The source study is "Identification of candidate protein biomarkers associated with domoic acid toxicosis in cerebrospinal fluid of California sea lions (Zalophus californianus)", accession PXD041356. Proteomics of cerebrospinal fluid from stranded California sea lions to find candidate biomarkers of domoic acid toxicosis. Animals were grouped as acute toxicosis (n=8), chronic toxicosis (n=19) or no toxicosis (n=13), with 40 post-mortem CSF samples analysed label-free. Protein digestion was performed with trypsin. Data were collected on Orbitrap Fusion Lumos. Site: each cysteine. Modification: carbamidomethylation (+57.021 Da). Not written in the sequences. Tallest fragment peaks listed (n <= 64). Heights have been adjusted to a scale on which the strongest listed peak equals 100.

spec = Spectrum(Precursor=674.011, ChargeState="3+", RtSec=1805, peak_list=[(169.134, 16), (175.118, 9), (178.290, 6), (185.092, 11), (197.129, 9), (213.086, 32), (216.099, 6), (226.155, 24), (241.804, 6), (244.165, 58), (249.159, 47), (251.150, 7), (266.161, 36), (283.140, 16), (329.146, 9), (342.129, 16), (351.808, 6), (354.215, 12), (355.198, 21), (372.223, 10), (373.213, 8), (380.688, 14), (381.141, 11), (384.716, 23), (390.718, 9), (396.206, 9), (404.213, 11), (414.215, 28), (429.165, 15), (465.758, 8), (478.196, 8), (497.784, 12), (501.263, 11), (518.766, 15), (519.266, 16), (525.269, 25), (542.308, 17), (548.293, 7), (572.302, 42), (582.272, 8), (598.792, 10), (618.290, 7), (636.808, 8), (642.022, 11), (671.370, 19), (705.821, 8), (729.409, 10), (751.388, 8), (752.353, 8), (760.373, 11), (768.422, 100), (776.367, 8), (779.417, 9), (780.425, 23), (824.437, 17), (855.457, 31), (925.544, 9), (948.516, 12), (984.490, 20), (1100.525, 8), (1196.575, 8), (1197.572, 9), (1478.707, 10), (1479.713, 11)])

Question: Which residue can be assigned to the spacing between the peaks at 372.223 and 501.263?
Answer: The gap equals 129.040 and corresponds to glutamate (E), which has a residue mass of 129.043.

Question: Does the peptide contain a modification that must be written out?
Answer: No.

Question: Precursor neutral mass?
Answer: The neutral mass is 2019.011 Da, from (m/z − 1.00728) × 3.

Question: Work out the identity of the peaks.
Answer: 169.134 -> int PV-CO | 185.092 -> int SP | 197.129 -> int PV | 213.086 -> int PD | 226.155 -> y2-H2O | 244.165 -> y2 | 249.159 -> a2 | 251.150 -> int IH | 266.161 -> int HK | 283.140 -> int PAN | 329.146 -> int AEQ | 342.129 -> int PDE | 354.215 -> y3-H2O | 355.198 -> y3-NH3 | 372.223 -> y3 | 384.716 -> y7²⁺ | 396.206 -> b3-H2O | 404.213 -> b7-NH3²⁺ | 414.215 -> b3 | 501.263 -> y4 | 518.766 -> b9²⁺ | 519.266 -> b9²⁺ M+1 | 525.269 -> int PVAEQ | 542.308 -> b4 | 572.302 -> y5 | 598.792 -> y11²⁺ | 618.290 -> b11-NH3²⁺ | 671.370 -> y6 | 751.388 -> y7-NH3 | 760.373 -> b14²⁺ | 768.422 -> y7 | 824.437 -> b7 | 855.457 -> y8 | 984.490 -> y9 | 1196.575 -> y11 | 1197.572 -> y11 M+1 | 1478.707 -> y14 | 1479.713 -> y14 M+1

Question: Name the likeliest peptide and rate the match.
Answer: YIHKPANPDESPVAEQPK - 0.99

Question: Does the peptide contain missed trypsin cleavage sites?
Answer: Missed sites: 0.

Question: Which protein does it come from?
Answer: Centrosomal protein of 76 kDa (CEP76, A0A6J2BM83), residues 433 to 450.

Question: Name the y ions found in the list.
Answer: y2, y3, y4, y5, y6, y7, y8, y9, y11 and y14.